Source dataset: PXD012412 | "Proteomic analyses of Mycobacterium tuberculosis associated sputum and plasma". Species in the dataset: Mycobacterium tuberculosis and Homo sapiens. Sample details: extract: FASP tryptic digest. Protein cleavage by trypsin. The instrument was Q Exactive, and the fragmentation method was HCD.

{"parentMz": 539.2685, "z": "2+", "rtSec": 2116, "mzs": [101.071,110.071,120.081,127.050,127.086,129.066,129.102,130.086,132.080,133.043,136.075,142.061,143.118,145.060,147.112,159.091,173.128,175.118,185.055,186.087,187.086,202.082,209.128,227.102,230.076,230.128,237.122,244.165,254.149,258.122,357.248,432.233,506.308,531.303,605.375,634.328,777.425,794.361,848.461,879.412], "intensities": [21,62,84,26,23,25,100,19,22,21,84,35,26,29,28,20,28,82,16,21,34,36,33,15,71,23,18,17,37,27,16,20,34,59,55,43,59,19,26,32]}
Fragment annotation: 175.12 y1, 506.31 y4, 605.38 y5, 777.43 y7, 848.46 y8, 230.08 b2, 145.06 a1, 202.08 a2, 186.09 internal-GAG, 120.08 immonium F
Top candidate: D[Carbamidomethyl]GAGDVAFIR
Probability correct: 0.40
Also possible: [Carbamidomethyl]-DGAGDVAFIR - 0.30
The peaks do not settle the modification site.